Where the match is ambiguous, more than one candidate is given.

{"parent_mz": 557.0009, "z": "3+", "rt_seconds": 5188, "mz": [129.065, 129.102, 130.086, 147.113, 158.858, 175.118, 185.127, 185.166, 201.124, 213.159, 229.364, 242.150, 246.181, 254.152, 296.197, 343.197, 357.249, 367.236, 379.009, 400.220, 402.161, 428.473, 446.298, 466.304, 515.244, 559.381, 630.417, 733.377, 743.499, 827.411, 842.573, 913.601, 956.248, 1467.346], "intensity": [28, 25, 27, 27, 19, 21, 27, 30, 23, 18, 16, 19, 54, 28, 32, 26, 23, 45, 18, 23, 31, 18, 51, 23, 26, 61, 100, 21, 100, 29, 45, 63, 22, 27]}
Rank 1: GAITGQDLAVLALSIVK (0.99)
Mods: none | Calculated mass: 1667.9822 Da | Mass error: -0.8 ppm | Protein match: 40S ribosomal protein S6 (ASPBRDRAFT_43844, A0A1L9UH88) | Precursor neutral mass: 1667.981 Da | Order not shown by the fragments: G1-A2, Q6-L8, S14-I15
Labelled peaks: b_2 (129.065) | y_1-H2O (129.102) | y_1-NH3 (130.086) | y_1 (147.113) | internal AI (185.127) | internal VL-CO (185.166) | internal LS (201.124) | internal VL (213.159) | b_3 (242.150) | y_2 (246.181) | b_4 (343.197) | b_5 (400.220) | internal TGQD (402.161) | y_4 (446.298) | y_5 (559.381) | y_6 (630.417) | y_7 (743.499) | y_8 (842.573) | y_9 (913.601)

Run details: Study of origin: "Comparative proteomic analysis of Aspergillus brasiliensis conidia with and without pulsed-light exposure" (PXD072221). Sample source (organism): Aspergillus brasiliensis CBS 101740. The sample: strain: CBS 101740; material: conidia; treatment: pulsed light; dose: 1.24 J/cm2. Proteins were subjected to digestion with trypsin. What were the spectra measured on? Q Exactive HF.